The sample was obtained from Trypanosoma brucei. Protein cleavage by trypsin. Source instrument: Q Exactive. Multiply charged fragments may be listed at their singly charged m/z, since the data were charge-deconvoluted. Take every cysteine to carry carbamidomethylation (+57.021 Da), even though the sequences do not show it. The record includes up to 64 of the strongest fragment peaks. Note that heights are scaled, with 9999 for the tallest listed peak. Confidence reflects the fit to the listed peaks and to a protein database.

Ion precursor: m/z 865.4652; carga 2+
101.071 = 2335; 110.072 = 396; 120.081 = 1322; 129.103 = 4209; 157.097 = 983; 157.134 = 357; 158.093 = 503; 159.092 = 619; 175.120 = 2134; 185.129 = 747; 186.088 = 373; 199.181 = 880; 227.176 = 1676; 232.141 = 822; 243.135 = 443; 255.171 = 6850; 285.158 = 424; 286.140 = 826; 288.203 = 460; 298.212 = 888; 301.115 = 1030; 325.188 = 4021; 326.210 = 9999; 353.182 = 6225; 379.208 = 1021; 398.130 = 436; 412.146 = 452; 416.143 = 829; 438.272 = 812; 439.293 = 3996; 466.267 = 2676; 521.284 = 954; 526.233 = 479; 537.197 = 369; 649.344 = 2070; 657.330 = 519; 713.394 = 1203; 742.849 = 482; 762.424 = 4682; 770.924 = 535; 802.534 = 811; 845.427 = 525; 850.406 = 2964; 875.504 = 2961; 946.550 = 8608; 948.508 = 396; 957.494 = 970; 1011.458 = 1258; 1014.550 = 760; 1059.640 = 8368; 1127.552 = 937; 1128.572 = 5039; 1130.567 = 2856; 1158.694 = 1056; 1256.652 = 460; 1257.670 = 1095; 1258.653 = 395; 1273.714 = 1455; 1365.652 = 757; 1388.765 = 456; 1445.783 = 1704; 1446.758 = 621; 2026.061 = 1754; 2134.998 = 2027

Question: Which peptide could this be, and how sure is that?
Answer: GVQGN(deam)DVIALLQAAFGR [very strong]

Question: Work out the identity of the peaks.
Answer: 175.120 y1, 232.141 y2, 379.208 y3, 521.284 y5, 649.344 y6, 762.424 y7, 875.504 y8, 946.550 y9, 1059.640 y10, 1158.694 y11, 1273.714 y12, 1388.765 y13, 1445.783 y14, 157.097 b2, 285.158 b3, 158.093 y1-NH3, 129.103 a2, 298.212 internal-IAL, 301.115 internal-QGN(deam), 416.143 internal-QGN(deam)D, 101.071 immonium Q, 120.081 immonium F

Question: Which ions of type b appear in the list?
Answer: b2 and b3.